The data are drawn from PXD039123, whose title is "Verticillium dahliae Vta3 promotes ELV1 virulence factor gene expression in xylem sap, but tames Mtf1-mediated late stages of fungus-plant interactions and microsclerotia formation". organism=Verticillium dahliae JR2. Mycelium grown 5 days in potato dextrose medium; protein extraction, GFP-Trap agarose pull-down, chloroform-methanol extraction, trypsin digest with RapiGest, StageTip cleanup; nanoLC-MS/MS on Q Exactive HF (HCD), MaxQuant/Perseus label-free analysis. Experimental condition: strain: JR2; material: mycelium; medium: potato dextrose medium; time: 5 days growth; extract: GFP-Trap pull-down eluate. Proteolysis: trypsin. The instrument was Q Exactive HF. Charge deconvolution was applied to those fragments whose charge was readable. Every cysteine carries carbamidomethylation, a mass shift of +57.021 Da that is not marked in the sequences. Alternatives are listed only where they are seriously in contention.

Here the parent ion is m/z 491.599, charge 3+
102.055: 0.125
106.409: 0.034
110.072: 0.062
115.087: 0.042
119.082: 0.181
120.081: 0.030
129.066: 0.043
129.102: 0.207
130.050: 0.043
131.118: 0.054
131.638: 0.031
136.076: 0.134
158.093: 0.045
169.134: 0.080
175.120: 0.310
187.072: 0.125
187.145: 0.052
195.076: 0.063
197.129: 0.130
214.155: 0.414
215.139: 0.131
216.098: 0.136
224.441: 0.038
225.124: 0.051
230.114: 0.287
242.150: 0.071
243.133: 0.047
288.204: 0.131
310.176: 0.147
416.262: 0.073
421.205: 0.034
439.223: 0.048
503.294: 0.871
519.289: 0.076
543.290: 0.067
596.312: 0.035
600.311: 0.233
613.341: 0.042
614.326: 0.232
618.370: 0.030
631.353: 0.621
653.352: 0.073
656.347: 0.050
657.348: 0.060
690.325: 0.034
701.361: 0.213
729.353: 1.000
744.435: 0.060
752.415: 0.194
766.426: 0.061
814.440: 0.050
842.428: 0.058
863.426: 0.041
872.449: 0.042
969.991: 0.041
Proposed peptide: VRDATGELQSQLR
Est. probability: 0.99
PTMs: none
Formula: C60H105N21O22
Intensity explained: 70%
Cleavages seen: 8 of 12
Precursor neutral mass: 1471.775 Da
Fragment annotation: y1 at 175.120, y2 at 288.204, y3 at 416.262, y4 at 503.294, y5 at 631.353, y6 at 744.435, b5 at 543.290, b6 at 600.311, b7 at 729.353, y1-NH3 at 158.093, y5-H2O at 613.341, y5-NH3 at 614.326, a7 at 701.361, int DA at 187.072, int LQ-CO at 214.155, int EL-CO at 215.139, int QS at 216.098, int EL-H2O at 225.124, int ATG at 230.114, int LQ at 242.150, int EL at 243.133, imm(E) at 102.055